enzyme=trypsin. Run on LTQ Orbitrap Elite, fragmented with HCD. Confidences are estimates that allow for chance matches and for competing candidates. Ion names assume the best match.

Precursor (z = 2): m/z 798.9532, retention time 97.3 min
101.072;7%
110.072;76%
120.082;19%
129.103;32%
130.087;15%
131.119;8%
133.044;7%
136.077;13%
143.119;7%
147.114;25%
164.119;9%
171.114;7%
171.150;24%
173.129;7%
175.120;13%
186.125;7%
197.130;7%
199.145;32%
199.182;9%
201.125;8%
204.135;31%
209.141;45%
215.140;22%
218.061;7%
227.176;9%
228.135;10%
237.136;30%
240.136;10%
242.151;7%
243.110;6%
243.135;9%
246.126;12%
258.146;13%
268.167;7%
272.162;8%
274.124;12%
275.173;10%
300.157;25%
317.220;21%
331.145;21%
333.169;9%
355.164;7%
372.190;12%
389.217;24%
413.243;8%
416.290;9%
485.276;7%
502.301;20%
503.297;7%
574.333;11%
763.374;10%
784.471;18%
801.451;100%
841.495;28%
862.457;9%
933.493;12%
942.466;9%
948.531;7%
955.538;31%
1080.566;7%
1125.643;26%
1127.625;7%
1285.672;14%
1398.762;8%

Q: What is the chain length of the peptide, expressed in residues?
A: The peptide is 15 residues long.

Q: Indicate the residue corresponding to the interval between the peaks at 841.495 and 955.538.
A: The difference is 114.043, which corresponds to asparagine (N), residue mass 114.043.

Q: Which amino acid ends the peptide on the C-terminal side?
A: Arginine (R).

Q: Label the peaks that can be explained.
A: y1 +R (175.120); y4 +TNI (503.297); y5 +A (574.333); y7 +PI (784.471); y8 +G (841.495); y9 +N (955.538); y11 +GL (1125.643); y12 +C[Carbamidomethyl] (1285.672); y13 +L (1398.762); b2 +VV (199.145); a2 (171.150); internal GPI (268.167); internal LC[Carbamidomethyl]G (331.145); imm. C(cam) (133.044)

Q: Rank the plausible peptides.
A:
- VVLC[Carbamidomethyl]GLNGPIATNIR	0.99